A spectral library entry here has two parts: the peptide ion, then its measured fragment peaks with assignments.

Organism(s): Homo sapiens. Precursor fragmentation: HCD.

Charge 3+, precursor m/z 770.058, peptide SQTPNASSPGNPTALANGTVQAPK
(129.103;14) y1-18; (130.087;7) y1-17; (147.113;25) y1; (155.082;8) internal PG; (167.082;9)
(171.113;12) internal TP-28; (181.062;8); (181.098;44) internal TP-18; (186.088;7) internal NA; (199.072;13) b2-17
(199.110;9) internal TP; (200.105;7) internal QA; (212.103;46) internal PN; (213.088;24); (216.099;100) b2
(226.156;35) y2-18; (238.083;10); (244.167;88) y2; (252.135;25) internal PTA-18; (253.497;7)
(255.109;10); (269.126;57) internal PGN; (270.147;7) internal PTA; (283.141;27) internal PNA; (295.140;9)
(299.139;9) b3-18; (300.119;14) b3-17; (315.203;56) y3; (317.147;50) b3; (352.167;10)
(426.236;11) y4-17; (443.264;13) y4; (449.216;9); (536.249;9); (537.241;9)
(542.332;14) y5; (554.272;7); (559.308;7); (571.289;9) a6; (582.267;8)
(599.276;9) b6; (607.291;7); (624.301;8); (625.310;11); (643.386;13) y6
(668.298;11) b7-18; (690.289;9); (700.404;63) y7; (719.321;7); (756.337;9)
(779.416;9); (797.418;14) y8-17; (814.445;76) y8; (868.451;23) y9-17; (885.482;67) y9
(887.481;13); (922.529;7); (998.564;39) y10; (999.579;33); (1041.437;8)
(1069.608;26) y11; (1268.705;8); (1685.904;9); (2003.744;8)
Est. probability: 99%

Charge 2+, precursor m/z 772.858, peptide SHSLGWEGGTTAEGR
(110.071;5) imm(H); (152.082;1); (166.061;2); (167.092;2); (175.119;7) y1
(179.092;1); (180.076;1); (195.087;5); (197.104;10) a2; (207.087;4) b2-18
(208.072;14); (225.098;100) b2; (232.140;15) y2; (264.109;4); (276.108;2)
(294.091;1); (294.120;20) b3-18; (312.130;35) b3; (335.206;2); (348.164;4)
(356.144;2); (361.180;3) y3; (379.208;2); (395.204;1) internal HSLG; (397.219;3) a4
(407.203;15) b4-18; (423.195;5); (425.213;7) b4; (432.220;3) y4; (464.223;5) b5-18
(482.237;13) b5; (533.268;3) y5; (546.282;3); (634.311;2) y6; (640.318;6) a6
(650.303;3) b6-18; (668.316;11) b6; (679.358;1); (679.856;2); (691.336;5) y7
(720.330;2) y14-18^2; (729.340;7) y14^2; (746.331;8); (748.358;36) y8; (754.365;1)
(754.844;4); (755.351;9); (763.854;22) p-18^2; (779.344;1) b7-18; (780.335;1)
(797.359;10) b7; (859.385;4) y9-18; (877.401;36) y9; (884.476;1); (918.452;1)
(1046.514;4); (1063.480;22) y10; (1065.469;3); (1102.493;1) y11-18; (1120.502;61) y11
(1233.586;31) y12; (1302.606;9) y13-18; (1313.576;3) b13; (1320.620;64) y13
Est. probability: 99%

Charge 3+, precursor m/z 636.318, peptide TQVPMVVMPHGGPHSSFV
(101.071;3) imm(Q); (102.055;2); (104.053;3) imm(M); (110.072;6) imm(H); (119.082;25)
(120.081;21) imm(F); (129.102;5); (136.076;8); (147.113;4); (153.103;8)
(173.129;12); (175.119;3); (185.165;9); (186.088;3); (195.077;16)
(197.129;4) internal VP; (199.144;3) internal VV; (201.106;14) internal PM-28; (201.123;5); (202.119;5) a2
(212.103;5) b2-18; (213.088;3) b2-17; (213.160;12); (215.140;3); (229.101;31) internal PM
(230.114;100) b2; (233.114;3); (233.129;3); (234.145;3); (243.135;3)
(249.160;5); (261.124;4); (265.155;4) y2; (277.155;5); (328.169;29) internal VPM
(329.181;9) b3; (399.243;8); (406.198;6); (427.238;20) internal VPMV; (459.210;3)
(473.719;9); (511.249;3) y10^2; (558.278;6) internal PMVVM; (583.276;3) internal PHGGPH; (648.806;3)
(649.304;3); (670.305;4); (673.333;3) y6; (720.331;4); (730.351;2) y7
(787.373;10) y8; (789.881;6) y15^2; (849.377;4); (904.406;3); (924.428;9) y9
(946.430;22); (1003.473;6) y10-18; (1021.485;37) y10; (1059.514;4); (1102.556;3) b10-18
(1134.515;3) y11-18; (1152.526;11) y11; (1251.595;11) y12; (1350.672;6) y13
Est. probability: 99%

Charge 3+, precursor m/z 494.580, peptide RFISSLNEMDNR
(120.081;7) imm(F); (129.103;24); (136.076;7); (147.113;36); (157.134;23)
(173.129;100) internal IS-28; (175.119;16) y1; (185.129;7); (187.144;6); (201.124;35) internal IS
(215.139;8); (216.098;6) internal NE-28; (231.097;10); (241.082;8); (242.151;8)
(243.134;8); (244.093;6) internal NE; (244.166;9); (259.094;14); (260.197;9)
(289.162;72) y2; (290.161;6); (294.954;7); (345.214;9); (365.722;10)
(372.178;7); (389.267;7) a3; (404.190;45) y3; (417.261;18) b3; (474.247;6) b8^2
(477.243;7); (486.284;9) b4-18; (488.308;22); (489.303;6); (504.292;8) b4
(515.317;17); (527.263;6); (535.229;52) y4; (562.800;10); (563.331;7) a5
(564.341;6); (573.305;32); (576.332;10); (591.325;89) b5; (599.340;6)
(609.367;9); (617.352;33); (646.267;6) y5-18; (664.271;35) y5; (676.416;33) a6
(701.394;6); (702.405;17); (704.405;32) b6; (730.437;30); (745.415;6)
(746.427;8); (761.292;20) y6-17; (778.316;43) y6; (788.432;88); (802.402;16)
(803.414;20); (818.456;23) b7; (819.450;6); (947.505;10) b8
Est. probability: 99%

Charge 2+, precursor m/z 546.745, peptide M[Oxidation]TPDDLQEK
(110.451;8); (110.457;11); (112.075;15); (115.684;5); (129.065;18)
(129.102;19) y1-18; (140.070;10); (147.112;7) y1; (148.042;11); (157.097;21)
(175.118;12); (185.091;7) b2-64; (189.087;10); (197.127;12); (213.992;15)
(215.138;15); (221.094;63) a2; (249.089;37) b2; (258.144;8) y2-18; (269.520;9)
(284.010;8); (315.156;9); (325.542;9); (326.170;8); (328.113;12) internal PDD
(386.237;11); (413.268;10); (422.702;31) y7^2; (441.801;12); (454.975;12)
(517.294;43) y4; (615.012;13); (618.616;12); (632.320;35) y5; (646.033;10)
(747.344;41) y6; (748.334;19); (763.382;11); (844.400;100) y7
Est. probability: 99%

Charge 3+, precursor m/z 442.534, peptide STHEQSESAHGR
(102.055;25) imm(E); (110.068;5); (110.072;100) imm(H); (112.087;6) imm(R-17); (115.087;5)
(116.071;14); (129.066;4); (129.103;37); (136.076;6); (138.066;5)
(143.081;15); (161.092;7) a2; (175.119;27) y1; (185.104;47) y3^2; (189.087;13) b2
(195.088;8) internal HG; (199.072;11); (220.622;12) y4^2; (232.141;44) y2; (239.114;6) internal TH
(240.098;6); (255.109;7); (264.110;5); (264.139;15) y5^2; (267.109;22) internal HE
(290.124;5); (308.135;5) b3-18; (319.654;6) y6-18^2; (321.653;5); (326.146;15) b3
(352.173;5) y3-17; (361.134;7); (368.158;4) internal THE; (369.200;73) y3; (373.836;13)
(379.119;4); (379.839;41) y10^3; (396.145;6); (413.520;5) y11^3; (414.246;12)
(425.214;7); (427.198;4) y8-18^2; (427.691;6) y8-17^2; (436.528;6) p-18^3; (440.238;31) y4
(448.216;12); (455.189;7) b4; (491.721;12) y9-18^2; (500.727;4) y9^2; (527.269;64) y5
(569.256;21) y10^2; (583.248;15) b5; (585.276;5); (638.301;5) y6-18; (642.296;39)
(652.268;7) b6-18; (656.312;18) y6; (670.280;7) b6; (680.266;5); (743.342;29) y7
(755.377;22); (868.349;5) b8-18; (871.403;6) y8; (1000.445;5) y9
Est. probability: 99%